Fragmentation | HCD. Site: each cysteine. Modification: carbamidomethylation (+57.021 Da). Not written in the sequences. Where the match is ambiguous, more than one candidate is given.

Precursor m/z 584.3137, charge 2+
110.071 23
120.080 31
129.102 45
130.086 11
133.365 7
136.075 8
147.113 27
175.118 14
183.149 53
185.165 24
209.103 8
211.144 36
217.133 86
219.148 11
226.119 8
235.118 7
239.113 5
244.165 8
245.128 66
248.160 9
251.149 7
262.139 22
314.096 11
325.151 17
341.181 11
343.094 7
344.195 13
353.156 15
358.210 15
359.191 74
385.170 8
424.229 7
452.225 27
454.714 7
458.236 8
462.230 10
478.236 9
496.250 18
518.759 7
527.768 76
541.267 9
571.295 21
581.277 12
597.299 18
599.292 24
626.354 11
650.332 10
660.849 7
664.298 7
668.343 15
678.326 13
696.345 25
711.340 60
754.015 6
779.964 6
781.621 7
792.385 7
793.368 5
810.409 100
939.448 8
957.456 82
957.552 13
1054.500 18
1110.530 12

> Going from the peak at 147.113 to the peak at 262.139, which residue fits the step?
The observed gap, 115.026, agrees with the residue mass of aspartate (D), 115.027.

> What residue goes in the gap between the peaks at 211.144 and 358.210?
The distance between the peaks is 147.066, which fits the residue mass of phenylalanine (F), 147.068.

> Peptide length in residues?
It has 10 residues.

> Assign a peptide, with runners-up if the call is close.
LPFVNTHPDK - firm, 99%

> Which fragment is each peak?
y1 147.113; y2 262.139; y3 359.191; y4 496.250; y5 597.299; y6 711.340; y7 810.409; y9++ 527.768; b2 211.144; b3 358.210; y1-H2O 129.102; y1-NH3 130.086; y3-H2O 341.181; y4-H2O 478.236; y9-H2O++ 518.759; a2 183.149; internal PF-CO 217.133; internal HP 235.118; internal TH 239.113; internal PF 245.128; internal PFV 344.195; internal NTH 353.156; internal VNTH 452.225; internal PFVN 458.236; internal FVNT 462.230; internal PFVNTH 696.345; H immonium 110.071; F immonium 120.080

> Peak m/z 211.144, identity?
The signal at m/z 211.144 corresponds to b2, namely the first 2 residues (LP), charge 1+.

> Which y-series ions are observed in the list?
y1, y2, y3, y4, y5, y6, y7 and y9.